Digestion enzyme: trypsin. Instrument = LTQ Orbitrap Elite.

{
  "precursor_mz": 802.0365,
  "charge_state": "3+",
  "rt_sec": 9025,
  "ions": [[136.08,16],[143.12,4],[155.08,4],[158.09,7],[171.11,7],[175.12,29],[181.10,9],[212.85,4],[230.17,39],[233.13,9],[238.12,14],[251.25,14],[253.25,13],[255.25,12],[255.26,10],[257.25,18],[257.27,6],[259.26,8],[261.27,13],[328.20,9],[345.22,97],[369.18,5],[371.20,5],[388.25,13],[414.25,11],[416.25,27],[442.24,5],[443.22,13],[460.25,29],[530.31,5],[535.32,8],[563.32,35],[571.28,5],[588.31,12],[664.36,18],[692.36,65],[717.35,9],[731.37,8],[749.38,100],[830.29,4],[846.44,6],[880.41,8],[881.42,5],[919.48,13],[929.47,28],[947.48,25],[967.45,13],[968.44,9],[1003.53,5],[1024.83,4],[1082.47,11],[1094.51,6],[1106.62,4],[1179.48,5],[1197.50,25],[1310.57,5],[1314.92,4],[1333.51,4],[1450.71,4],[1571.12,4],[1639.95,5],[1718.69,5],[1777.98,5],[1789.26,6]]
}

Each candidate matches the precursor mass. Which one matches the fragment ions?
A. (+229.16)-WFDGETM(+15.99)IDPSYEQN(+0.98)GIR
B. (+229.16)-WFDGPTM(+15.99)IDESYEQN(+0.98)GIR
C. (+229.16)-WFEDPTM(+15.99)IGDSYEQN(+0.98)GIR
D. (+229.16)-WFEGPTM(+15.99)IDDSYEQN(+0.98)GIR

Which one? D, (+229.16)-WFEGPTM(+15.99)IDDSYEQN(+0.98)GIR. The b and y ion matches total 9 for A, 9 for B, 11 for C and 16 for D.

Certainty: secure, 99%
What each peak is: 749.38 b4 | 345.22 y3 | 692.36 b3 | 230.17 intact tag | 563.32 b2 | 460.25 y4 | 175.12 y1 | 929.47 b6-H2O | 416.25 b1 | 947.48 b6 | 1197.50 y10 | 664.36 a3 | 136.08 immonium Y | 388.25 a1 | 443.22 y4-NH3 | 967.45 y8 | 919.48 a6 | 588.31 y5 | 1082.47 y9 | 717.35 y6 | 328.20 y3-NH3 | 880.41 y7 | 535.32 a2 | 731.37 b4-H2O | 158.09 y1-NH3 | 171.11 internal-GI | 1094.51 b7 | 846.44 b5 | 1179.48 y10-H2O | 442.24 y4-H2O | 571.28 y5-NH3 | 155.08 internal-GP | 143.12 internal-GI-CO